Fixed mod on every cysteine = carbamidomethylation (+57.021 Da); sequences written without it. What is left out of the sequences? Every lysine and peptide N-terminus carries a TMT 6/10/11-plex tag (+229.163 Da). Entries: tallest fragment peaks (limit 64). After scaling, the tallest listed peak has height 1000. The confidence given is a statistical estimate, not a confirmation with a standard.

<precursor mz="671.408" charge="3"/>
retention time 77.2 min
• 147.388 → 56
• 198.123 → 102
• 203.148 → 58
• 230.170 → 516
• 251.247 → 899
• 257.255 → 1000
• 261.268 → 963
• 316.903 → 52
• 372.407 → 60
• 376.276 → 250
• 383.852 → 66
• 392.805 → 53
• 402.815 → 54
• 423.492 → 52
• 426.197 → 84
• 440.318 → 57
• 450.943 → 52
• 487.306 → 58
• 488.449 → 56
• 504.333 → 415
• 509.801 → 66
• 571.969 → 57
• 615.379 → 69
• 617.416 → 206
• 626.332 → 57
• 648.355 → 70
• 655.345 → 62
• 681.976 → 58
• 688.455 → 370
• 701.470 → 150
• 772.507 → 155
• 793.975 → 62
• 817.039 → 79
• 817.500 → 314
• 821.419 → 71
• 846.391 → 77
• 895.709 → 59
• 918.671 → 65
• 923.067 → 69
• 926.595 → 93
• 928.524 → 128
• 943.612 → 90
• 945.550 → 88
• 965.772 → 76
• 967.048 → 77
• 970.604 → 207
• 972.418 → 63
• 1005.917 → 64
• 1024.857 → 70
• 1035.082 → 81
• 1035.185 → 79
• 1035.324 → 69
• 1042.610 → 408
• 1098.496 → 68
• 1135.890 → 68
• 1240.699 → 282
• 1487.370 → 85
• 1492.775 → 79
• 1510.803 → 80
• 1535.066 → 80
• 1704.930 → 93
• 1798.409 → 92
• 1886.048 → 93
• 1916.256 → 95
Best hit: NKAPTPQEAIQK
Reliability: 0.99
Modifications: only the fixed ones | Cleavages seen: 9 of 11 | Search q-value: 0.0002 | Protein: Charged multivesicular body protein 4 (MGAL_10B035934, A0A8B6C563) | Protein's organism: Mytilus galloprovincialis | Measured neutral mass: 2011.202 Da
Ions assigned:
376.276	y1
504.333	y2
617.416	y3
688.455	y4
817.500	y5
945.550	y6
1042.610	y7
1240.699	y9
701.470	b2
772.507	b3
970.604	b5
487.306	y2-NH3
928.524	y6-NH3
426.197	internal PQEA
230.170	intact tag

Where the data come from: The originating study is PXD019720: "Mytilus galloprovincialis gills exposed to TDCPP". The sample under study is from Mytilus galloprovincialis. The sample: run type: fraction series; material: gills; mixed conditions: control, solvent control (acetone) and TDCPP 10 µg/L at 7 and 28 days; extract: high pH reversed-phase peptide fraction; fraction: fraction 6. Digest: trypsin. The peptides were measured on LTQ Orbitrap Elite.